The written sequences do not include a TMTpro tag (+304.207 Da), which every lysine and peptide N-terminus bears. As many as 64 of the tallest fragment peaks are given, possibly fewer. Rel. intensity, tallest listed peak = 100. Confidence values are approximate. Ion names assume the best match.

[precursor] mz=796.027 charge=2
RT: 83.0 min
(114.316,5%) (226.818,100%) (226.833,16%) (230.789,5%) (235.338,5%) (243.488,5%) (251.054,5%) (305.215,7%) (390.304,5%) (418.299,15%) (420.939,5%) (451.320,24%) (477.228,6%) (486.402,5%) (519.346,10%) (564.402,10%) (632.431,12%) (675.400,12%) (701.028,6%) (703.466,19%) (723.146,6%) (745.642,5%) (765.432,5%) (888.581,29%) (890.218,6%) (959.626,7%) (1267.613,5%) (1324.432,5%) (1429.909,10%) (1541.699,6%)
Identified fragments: 305.215 [tag ion]; 390.304 [a1]; 418.299 [b1]; 451.320 [y1]; 519.346 [b2]; 564.402 [y2]; 632.431 [b3]; 703.466 [b4]; 888.581 [y5]; 959.626 [y6]
Suggested sequence: LTIAPNLLK (0.99)
Mods: only the fixed ones; Theoretical neutral mass: 1590.0366 Da; Share of listed intensity explained: 38%; Backbone bonds with an ion: 6 of 8; Order not fixed by the main ion series: P5-L7

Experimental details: Protease: trypsin. Acquisition was done on Orbitrap Fusion Lumos.